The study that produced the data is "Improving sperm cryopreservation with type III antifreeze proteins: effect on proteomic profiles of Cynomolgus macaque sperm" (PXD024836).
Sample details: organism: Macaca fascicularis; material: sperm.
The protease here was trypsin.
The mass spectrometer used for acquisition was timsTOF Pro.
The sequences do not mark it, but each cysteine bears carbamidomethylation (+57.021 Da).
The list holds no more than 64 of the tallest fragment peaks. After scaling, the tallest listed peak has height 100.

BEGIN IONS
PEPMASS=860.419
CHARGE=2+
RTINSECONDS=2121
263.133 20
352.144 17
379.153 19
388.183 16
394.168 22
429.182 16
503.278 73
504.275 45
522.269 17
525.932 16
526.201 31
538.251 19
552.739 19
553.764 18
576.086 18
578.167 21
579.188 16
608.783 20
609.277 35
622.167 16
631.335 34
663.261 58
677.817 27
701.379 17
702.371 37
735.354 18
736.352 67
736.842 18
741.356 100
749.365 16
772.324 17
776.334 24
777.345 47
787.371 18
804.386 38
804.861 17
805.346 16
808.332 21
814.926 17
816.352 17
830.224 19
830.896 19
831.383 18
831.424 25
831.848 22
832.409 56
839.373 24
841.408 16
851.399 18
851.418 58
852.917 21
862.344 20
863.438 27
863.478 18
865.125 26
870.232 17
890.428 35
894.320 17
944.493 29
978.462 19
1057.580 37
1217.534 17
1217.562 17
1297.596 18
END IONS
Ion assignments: {"y5": 503.28, "y6": 631.34, "y7": 702.37, "y9": 944.49, "y10": 1057.58, "y13++": 735.35, "b4": 526.20, "b5": 663.26, "b6": 776.33, "b10": 1217.56, "b10++": 609.28, "b14++": 787.37, "precursor-H2O++": 851.42}
Putative peptide: IHCDHLIEAQLGGEK (prob. 99%)
Mods: only the fixed ones
Formula: C73H118N22O24S
Calculated monoisotopic mass: 1718.8410 Da